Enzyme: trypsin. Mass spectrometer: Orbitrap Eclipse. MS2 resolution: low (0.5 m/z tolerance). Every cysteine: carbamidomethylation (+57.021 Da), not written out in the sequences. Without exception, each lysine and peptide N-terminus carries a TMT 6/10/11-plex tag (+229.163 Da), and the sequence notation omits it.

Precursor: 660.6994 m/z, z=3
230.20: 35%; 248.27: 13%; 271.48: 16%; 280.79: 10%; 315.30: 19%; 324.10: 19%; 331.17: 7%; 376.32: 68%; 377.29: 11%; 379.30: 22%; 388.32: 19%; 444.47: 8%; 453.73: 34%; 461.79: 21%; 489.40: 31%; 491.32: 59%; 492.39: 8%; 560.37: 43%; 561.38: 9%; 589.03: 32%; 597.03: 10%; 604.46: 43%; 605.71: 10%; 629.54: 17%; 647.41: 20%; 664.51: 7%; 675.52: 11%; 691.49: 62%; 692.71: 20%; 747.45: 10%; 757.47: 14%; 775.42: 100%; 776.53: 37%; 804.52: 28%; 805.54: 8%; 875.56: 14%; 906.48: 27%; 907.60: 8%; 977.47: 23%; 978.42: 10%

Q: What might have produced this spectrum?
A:
* GTTASQMAQALSLDK	99%

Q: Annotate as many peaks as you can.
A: b4++ = 280.79; y1 = 376.32; y1 isotope = 377.29; b2 = 388.32; b7++ = 453.73; b8++ or b3 = 489.40; y2 = 491.32; y2 isotope = 492.39; b4 = 560.37; b4 isotope = 561.38; b10++ = 589.03; y3 = 604.46; b5 = 647.41; y4 = 691.49; a6 = 747.45; b6-H2O = 757.47; b6 = 775.42; b6 isotope = 776.53; y5 = 804.52; y5 isotope = 805.54; y6 = 875.56; b7 = 906.48; b7 isotope = 907.60; b8 = 977.47; b8 isotope = 978.42